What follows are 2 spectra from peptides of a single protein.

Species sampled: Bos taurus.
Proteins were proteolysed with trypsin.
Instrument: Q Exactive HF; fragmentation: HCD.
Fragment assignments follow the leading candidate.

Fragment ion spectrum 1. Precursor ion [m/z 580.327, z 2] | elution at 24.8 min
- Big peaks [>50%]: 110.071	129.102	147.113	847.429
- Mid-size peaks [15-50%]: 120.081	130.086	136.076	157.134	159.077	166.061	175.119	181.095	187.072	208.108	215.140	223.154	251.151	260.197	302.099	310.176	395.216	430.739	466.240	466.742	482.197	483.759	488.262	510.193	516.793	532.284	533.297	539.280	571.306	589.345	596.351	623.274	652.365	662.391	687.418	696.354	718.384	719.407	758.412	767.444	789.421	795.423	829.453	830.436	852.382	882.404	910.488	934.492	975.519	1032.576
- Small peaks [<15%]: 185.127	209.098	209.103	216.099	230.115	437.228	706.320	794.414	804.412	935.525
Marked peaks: 120.081 imm(F), 157.134 a2, 175.119 y1, 185.127 b2, 488.262 y8^2+, 571.306 b5, 589.345 y5, 718.384 y6, 847.429 y7, 975.519 y8
Peptide call: ALKEEGFPIR
Posterior probability: 0.99
Close rivals: none close

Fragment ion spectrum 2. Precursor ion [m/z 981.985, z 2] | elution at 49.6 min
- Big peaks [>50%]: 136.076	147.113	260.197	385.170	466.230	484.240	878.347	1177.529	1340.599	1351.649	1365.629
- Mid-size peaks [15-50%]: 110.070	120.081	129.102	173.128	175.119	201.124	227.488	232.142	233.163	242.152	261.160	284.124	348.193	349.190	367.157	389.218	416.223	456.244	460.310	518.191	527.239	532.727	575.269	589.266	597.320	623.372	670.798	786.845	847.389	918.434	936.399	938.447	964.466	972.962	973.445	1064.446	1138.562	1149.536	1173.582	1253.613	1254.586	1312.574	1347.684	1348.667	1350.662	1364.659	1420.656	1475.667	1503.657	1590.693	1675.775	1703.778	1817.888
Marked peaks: 120.081 imm(F), 129.102 y1-H2O, 136.076 imm(Y), 147.113 y1, 233.163 a2, 260.197 y2, 261.160 b2, 460.310 y4, 532.727 b8^2+, 589.266 b9^2+, 623.372 y5, 670.798 b10^2+, 786.845 b12-H2O^2+, 936.399 b7, 1064.446 b8, 1149.536 a9, 1177.529 b9, 1340.599 b10, 1475.667 a11, 1503.657 b11, 1590.693 b12, 1675.775 a13, 1703.778 b13
Peptide call: LFEC(+57.02)DRDQLYYSLLK
Posterior probability: 0.99
Close rivals: none close

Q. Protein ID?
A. Leucine-rich PPR motif-containing protein, mitochondrial (LRPPRC, A0AAA9SR44).

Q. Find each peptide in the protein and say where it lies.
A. ALKEEGFPIR (430-439), LFECDRDQLYYSLLK (960-974).

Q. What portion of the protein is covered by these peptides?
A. Covered: 25 of 1404 residues = 2%.